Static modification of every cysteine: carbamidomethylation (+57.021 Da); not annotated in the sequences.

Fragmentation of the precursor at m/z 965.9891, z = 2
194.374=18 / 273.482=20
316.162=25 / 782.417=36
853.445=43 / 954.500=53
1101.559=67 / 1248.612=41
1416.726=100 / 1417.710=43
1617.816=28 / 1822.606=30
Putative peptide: EAISNPAFFTAGPGPAEVR
Confidence: 90%
Modified residues: none
Formula: C87H131N23O27
Calculated mass: 1929.9585 Da
Protein's organism: Aspergillus brasiliensis
Assigned peaks:
194.374=18 [?] / 273.482=20 [?]
316.162=25 [?] / 782.417=36 [y8]
853.445=43 [y9] / 954.500=53 [y10]
1101.559=67 [y11] / 1248.612=41 [y12]
1416.726=100 [y14] / 1417.710=43 [?]
1617.816=28 [y16] / 1822.606=30 [?]

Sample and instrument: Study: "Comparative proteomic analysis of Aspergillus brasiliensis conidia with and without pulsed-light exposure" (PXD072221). Species sampled: Aspergillus brasiliensis CBS 101740. Shotgun proteomics compared Aspergillus brasiliensis conidia exposed to a high-fluence pulsed-light treatment (xenon lamp) with untreated conidia, to assess molecular alterations such as oxidative damage. Four biological replicates per condition, label-free. Conditions of this sample: strain: CBS 101740; material: conidia; treatment: pulsed light; dose: 1.24 J/cm2. Proteins were cut into peptides with trypsin. Run on Q Exactive HF.